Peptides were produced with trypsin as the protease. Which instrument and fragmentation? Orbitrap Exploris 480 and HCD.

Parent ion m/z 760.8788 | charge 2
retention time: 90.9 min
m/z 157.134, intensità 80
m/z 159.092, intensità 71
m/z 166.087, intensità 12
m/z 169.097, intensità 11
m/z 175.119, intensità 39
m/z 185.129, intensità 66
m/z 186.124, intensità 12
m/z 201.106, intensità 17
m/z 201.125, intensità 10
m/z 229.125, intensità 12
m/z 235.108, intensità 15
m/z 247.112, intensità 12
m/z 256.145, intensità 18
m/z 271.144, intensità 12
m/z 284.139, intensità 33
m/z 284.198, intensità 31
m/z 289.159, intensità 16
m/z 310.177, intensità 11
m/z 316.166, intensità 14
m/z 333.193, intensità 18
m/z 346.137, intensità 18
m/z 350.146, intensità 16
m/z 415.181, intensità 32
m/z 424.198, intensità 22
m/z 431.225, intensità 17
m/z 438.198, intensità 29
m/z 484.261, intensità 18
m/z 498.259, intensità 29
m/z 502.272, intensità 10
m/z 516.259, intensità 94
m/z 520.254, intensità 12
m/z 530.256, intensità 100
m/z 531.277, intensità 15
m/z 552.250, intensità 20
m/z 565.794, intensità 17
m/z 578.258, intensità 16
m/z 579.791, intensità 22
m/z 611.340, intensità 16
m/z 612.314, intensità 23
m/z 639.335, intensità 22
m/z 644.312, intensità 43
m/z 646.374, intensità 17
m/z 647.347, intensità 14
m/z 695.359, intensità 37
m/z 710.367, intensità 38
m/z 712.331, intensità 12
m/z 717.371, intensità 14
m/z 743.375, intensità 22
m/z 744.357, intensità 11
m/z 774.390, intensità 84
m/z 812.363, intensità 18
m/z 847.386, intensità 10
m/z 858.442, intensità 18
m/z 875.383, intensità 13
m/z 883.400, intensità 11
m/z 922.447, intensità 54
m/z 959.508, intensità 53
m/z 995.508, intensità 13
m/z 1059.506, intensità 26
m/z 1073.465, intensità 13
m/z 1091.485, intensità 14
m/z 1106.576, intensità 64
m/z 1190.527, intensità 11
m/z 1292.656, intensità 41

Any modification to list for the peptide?
Modified: yes (carbamidomethylation on K5).

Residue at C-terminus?
Residue: arginine (R).

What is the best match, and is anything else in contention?
MPWFK(+57.02)GWQVER
Probability correct: 0.90

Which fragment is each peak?
- immonium W, 159.092
- y1, 175.119
- a2, 201.106
- b3, 415.181
- y10^2, 695.359
- y5, 717.371
- y6, 774.390
- y7, 959.508
- y8, 1106.576
- y9, 1292.656